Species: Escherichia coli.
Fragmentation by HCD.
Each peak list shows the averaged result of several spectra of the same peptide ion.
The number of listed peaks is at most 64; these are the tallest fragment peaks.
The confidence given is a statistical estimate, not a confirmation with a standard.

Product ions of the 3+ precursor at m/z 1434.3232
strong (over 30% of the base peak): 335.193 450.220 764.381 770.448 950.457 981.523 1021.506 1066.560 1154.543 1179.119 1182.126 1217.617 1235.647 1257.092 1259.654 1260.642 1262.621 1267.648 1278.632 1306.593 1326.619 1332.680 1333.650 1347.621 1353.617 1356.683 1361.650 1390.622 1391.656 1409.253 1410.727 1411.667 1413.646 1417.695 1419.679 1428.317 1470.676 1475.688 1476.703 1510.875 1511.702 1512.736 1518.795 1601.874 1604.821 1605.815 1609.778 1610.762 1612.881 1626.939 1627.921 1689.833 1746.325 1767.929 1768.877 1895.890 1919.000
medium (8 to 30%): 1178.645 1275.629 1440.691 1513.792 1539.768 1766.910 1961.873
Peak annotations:
y8	950.457
y13 isotope	1476.703
y37+++	1353.617
y7	764.381
prec-H2O+++	1428.317
y12	1361.650
b26++	1413.646
b24++	1306.593
y26-H2O++	1411.667
y13	1475.688
y3	335.193
b27++	1470.676
y28++	1512.736
b12	1390.622
y4	450.220
y25-NH3++	1347.621
y9	1021.506
y35++	1895.890
y15	1689.833
First choice: NKHMNADTDYSIAEAAFN(+0.98)KGETAMTINGPWAWSNIDTSK - likely, 65% / NKHMNADTDYSIAEAAFNKGETAMTIN(+0.98)GPWAWSNIDTSK - long shot, 15% / NKHMN(+0.98)ADTDYSIAEAAFNKGETAMTINGPWAWSNIDTSK - long shot, 5%
Organism: Escherichia coli